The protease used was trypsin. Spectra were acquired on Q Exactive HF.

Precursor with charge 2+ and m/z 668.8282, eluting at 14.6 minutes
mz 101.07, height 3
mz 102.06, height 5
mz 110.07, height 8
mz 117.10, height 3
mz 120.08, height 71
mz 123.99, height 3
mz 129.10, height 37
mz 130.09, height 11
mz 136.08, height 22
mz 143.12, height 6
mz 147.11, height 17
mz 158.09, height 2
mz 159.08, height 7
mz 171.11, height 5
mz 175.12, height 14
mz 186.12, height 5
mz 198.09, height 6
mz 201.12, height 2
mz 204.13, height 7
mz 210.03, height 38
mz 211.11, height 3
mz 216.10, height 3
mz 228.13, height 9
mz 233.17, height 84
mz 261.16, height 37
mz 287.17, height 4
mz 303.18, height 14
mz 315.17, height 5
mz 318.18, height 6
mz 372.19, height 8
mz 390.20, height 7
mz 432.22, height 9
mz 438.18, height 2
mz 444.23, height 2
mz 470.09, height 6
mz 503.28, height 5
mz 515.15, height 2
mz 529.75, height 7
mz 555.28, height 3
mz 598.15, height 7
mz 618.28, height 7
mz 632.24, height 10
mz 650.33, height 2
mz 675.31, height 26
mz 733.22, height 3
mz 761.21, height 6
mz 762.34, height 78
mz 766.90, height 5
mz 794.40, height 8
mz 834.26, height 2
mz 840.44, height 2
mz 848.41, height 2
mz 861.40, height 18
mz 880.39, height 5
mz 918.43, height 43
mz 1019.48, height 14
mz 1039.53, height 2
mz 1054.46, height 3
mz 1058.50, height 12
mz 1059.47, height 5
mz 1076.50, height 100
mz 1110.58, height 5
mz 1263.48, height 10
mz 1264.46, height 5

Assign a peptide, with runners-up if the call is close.
FIGTGVSGGEEGAR, confident

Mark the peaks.
imm E 102.06; imm F 120.08; internal IG-CO 143.12; y1-NH3 158.09; internal GT 159.08; internal IG 171.11; y1 175.12; internal GTG-H2O 198.09; internal GTG 216.10; a2 233.17; b2 261.16; y3 303.18; internal GTGV 315.17; b3 318.18; y4 432.22; y12-H2O++ 529.75; y6 618.28; y7 675.31; y8 762.34; y9 861.40; y10 918.43; y11 1019.48; y12-H2O 1058.50; y12-NH3 1059.47; y12 1076.50

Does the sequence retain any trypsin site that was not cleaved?
None present.

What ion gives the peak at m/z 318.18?
m/z 318.18: b3, the first 3 residues (FIG), charge 1+.